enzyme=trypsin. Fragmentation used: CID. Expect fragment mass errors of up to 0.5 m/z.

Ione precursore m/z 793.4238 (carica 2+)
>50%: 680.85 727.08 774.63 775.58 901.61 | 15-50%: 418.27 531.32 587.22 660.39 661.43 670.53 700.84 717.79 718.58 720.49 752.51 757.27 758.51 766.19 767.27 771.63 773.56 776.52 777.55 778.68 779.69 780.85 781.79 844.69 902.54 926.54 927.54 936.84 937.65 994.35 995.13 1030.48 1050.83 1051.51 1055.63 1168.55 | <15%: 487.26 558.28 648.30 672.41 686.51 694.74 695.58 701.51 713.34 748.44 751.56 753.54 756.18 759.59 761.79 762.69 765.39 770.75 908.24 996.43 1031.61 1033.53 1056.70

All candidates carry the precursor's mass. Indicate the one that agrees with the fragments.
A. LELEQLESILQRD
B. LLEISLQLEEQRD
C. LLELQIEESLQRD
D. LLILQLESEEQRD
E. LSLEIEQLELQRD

Selected: E, LSLEIEQLELQRD. The counts of b and y ions that match are 7 for A, 4 for B, 5 for C, 4 for D and 10 for E.

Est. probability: 99%
Annotated peaks: [(418.27, "y3+"), (531.32, "y4+"), (660.39, "y5+"), (773.56, "y6+"), (901.61, "y7+"), (1030.48, "y8+"), (926.54, "b8+"), (1055.63, "b9+"), (727.08, "b12++"), (902.54, "y7+ M+1"), (1031.61, "y8+ M+1"), (1056.70, "b9+ M+1")]